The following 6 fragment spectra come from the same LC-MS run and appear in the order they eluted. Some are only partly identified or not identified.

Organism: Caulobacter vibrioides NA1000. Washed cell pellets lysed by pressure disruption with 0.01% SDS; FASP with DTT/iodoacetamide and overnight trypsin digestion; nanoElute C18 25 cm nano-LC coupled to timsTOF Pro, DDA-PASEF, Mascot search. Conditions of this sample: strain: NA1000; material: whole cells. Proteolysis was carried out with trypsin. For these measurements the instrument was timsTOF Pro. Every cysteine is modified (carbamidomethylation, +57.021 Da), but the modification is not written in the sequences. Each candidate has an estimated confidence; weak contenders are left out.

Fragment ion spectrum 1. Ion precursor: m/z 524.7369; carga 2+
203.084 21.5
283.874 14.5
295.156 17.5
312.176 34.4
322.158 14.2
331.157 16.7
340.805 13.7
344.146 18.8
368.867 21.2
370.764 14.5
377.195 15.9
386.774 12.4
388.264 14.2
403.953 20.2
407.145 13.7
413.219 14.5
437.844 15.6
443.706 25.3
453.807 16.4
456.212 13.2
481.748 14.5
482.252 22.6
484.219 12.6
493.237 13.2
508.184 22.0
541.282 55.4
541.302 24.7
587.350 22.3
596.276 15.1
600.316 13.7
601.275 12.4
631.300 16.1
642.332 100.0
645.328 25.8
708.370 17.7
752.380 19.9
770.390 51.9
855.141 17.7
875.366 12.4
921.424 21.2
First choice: M[Oxidation]MQTGATHR
ID confidence: 0.55
Other possibilities: MM[Oxidation]QTGATHR (confidence 0.45)
Too few site-determining ions to place the modification firmly.
Organism: Caulobacter vibrioides
Observed mass: 1047.459 Da
Interpreted peaks for the first candidate: 295.16 y2-NH3 | 312.18 y2 | 407.15 b3 | 413.22 y3 | 508.18 b4 | 541.28 y5 | 642.33 y6 | 752.38 y7-H2O | 770.39 y7

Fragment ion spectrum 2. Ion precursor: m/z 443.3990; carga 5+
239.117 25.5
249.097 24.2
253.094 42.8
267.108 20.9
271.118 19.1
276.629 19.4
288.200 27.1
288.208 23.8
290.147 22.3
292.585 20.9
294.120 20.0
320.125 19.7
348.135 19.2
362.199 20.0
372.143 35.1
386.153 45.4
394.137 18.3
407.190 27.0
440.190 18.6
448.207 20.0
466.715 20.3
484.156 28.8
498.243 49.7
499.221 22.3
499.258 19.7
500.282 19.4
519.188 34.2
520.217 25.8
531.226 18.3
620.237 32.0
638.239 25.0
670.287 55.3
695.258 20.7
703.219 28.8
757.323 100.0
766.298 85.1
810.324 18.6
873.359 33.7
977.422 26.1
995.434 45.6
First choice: EHHDHGAPSHITHSGDAHDR
ID confidence: 0.90
Error: +2.0 ppm
Explained intensity: 54%
Bond coverage: 7 of 19
Organism: Caulobacter vibrioides
Observed mass: 2211.959 Da
Interpreted peaks: 239.12 a2 | 249.10 b2-H2O | 253.09 internal-HD | 267.11 b2 | 290.15 y2 | 348.14 b6-H2O++ | 386.15 b3-H2O | 498.24 y4 | 519.19 b4 | 638.24 b5-H2O | 670.29 y6 | 695.26 b6-H2O | 757.32 y7 | 766.30 b7-H2O | 977.42 y9-H2O | 995.43 y9

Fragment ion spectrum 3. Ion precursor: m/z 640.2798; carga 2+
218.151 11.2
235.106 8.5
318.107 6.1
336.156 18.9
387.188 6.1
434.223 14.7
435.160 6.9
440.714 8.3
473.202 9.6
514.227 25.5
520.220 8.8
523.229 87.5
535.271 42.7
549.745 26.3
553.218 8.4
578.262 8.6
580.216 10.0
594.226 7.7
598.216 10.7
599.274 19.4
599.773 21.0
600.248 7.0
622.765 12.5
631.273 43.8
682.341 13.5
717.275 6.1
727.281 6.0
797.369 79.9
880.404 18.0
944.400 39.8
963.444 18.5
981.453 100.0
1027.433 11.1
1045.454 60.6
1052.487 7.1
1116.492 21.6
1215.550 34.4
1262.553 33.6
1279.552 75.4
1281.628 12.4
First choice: YATM[Oxidation]DFTSEAK
ID confidence: 0.99
Error: +1.0 ppm
Explained intensity: 76%
Bond coverage: 8 of 10
Organism: Caulobacter vibrioides
Observed mass: 1278.545 Da
Interpreted peaks: 218.15 y2 | 235.11 b2 | 336.16 b3 | 434.22 y4 | 514.23 y9-H2O++ | 523.23 y9++ | 535.27 y5 | 549.75 y10-H2O++ | 580.22 b5-H2O | 598.22 b5 | 631.27 precursor-H2O++ | 682.34 y6 | 727.28 b6-H2O | 797.37 y7 | 880.40 y8-CH4SO | 944.40 y8 | 981.45 y9-CH4SO | 1027.43 y9-H2O | 1045.45 y9 | 1052.49 y10-CH4SO | 1116.49 y10 | 1279.55 precursor

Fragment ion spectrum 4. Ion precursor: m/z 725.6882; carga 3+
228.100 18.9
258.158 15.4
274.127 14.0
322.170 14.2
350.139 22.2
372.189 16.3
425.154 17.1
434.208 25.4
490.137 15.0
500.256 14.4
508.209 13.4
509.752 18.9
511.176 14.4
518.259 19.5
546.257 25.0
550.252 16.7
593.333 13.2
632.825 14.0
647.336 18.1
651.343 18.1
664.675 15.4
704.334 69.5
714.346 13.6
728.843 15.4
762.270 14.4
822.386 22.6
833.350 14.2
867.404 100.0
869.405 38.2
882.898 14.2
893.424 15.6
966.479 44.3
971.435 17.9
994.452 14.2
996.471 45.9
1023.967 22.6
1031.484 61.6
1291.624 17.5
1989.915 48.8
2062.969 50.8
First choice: LANLSEHTANGTVYWENQK
ID confidence: 0.90
Error: +1.6 ppm
Explained intensity: 39%
Bond coverage: 5 of 18
Organism: Caulobacter vibrioides
Observed mass: 2174.043 Da
Interpreted peaks: 372.19 y3-NH3 | 434.21 y6++ | 500.26 y4-H2O | 518.26 y4 | 546.26 b11-NH3++ | 704.33 y5 | 867.40 y6 | 966.48 y7 | 1031.48 y18++ | 1291.62 b13-NH3

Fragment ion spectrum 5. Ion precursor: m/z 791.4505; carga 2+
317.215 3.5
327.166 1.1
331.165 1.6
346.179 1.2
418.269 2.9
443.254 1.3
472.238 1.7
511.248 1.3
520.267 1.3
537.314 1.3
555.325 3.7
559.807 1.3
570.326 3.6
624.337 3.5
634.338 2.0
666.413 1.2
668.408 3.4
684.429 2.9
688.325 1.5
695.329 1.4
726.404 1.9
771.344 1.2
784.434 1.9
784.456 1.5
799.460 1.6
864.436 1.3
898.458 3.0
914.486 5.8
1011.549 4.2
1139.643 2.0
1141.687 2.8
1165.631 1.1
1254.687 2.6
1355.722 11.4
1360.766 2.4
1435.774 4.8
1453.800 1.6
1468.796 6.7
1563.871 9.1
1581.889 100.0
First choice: ILTDKIDDLHTLGK
ID confidence: 0.99
Error: +5.7 ppm
Explained intensity: 84%
Bond coverage: 12 of 13
Organism: Caulobacter vibrioides
Observed mass: 1580.886 Da
Interpreted peaks: 317.22 y3 | 418.27 y4 | 443.25 b4 | 472.24 internal-DKID | 537.31 y5-H2O | 555.33 y5 | 570.33 y10++ | 624.34 b11-H2O++ | 666.41 b6-H2O | 668.41 y6 | 684.43 b6 | 726.40 y13-NH3++ | 799.46 b7 | 898.46 y8 | 914.49 b8 | 1011.55 y9 | 1139.64 y10 | 1254.69 y11 | 1355.72 y12 | 1360.77 b12-H2O | 1435.77 b13 | 1468.80 y13 | 1581.89 precursor

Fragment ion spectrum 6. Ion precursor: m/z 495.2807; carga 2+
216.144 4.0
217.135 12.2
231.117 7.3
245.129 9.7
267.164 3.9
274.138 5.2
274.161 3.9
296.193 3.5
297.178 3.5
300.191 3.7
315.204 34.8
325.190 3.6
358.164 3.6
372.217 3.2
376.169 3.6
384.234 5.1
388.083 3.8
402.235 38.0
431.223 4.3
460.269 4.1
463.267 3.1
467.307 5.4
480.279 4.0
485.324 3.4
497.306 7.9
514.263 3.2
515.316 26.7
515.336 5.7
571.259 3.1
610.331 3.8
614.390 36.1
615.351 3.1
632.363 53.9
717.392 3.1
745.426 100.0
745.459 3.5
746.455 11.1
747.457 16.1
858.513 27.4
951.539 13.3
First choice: MLMVISPAK
ID confidence: 0.99
Error: +1.9 ppm
Explained intensity: 63%
Bond coverage: 6 of 8
Organism: Caulobacter vibrioides
Observed mass: 988.547 Da
Interpreted peaks: 217.14 a2 | 231.12 internal-MV | 245.13 b2 | 300.19 internal-VIS | 315.20 y3 | 358.16 b3-H2O | 376.17 b3 | 402.24 y4 | 497.31 y5-H2O | 515.32 y5 | 614.39 y6 | 745.43 y7 | 858.51 y8